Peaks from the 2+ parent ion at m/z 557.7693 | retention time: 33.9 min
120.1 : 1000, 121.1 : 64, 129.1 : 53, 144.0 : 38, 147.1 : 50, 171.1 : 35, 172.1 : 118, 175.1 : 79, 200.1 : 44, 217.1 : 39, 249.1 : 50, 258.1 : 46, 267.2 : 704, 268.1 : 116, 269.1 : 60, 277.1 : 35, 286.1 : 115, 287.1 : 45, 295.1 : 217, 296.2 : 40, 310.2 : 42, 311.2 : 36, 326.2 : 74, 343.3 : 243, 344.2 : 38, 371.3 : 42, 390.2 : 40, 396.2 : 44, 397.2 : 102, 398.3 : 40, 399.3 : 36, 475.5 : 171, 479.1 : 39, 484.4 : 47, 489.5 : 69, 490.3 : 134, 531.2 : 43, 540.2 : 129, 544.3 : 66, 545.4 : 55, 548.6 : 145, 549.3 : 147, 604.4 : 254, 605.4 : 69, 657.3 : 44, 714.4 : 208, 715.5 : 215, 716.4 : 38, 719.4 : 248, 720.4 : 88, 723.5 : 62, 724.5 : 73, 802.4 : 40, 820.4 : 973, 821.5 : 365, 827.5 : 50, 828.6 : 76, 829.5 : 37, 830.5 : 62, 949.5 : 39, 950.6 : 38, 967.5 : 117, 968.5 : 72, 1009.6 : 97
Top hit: FFTDNFPAR (confident, 99%)
Modified residues: none
Molecular formula: C53H71N13O14
Calculated mass: 1113.5243 Da
Matched intensity: 52%
Backbone bonds with an ion: 7 of 8
Protein match: Endoribonuclease L-PSP (Ccel_2593, B8I6S9)
Species: Ruminiclostridium cellulolyticum
Order not fixed by the main ion series: P7-A8
Ion assignments: 175.1 (y(1)); 343.3 (y(3)); 490.3 (y(4)); 604.4 (y(5)); 719.4 (y(6)); 820.4 (y(7)); 967.5 (y(8)); 484.4 (y(8)++); 295.1 (b(2)); 396.2 (b(3)); 326.2 (y(3)-NH3); 802.4 (y(7)-H2O); 949.5 (y(8)-H2O); 475.5 (y(8)-H2O++); 267.2 (a(2)); 548.6 (parent-H2O++); 605.4 (y(5) 13C); 720.4 (y(6) 13C); 821.5 (y(7) 13C); 968.5 (y(8) 13C)

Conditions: The peptides come from proteins digested with trypsin. The fragmentation method was HCD, and the measurements were made on LTQ Orbitrap Elite. MS2 resolution: low (0.5 m/z tolerance).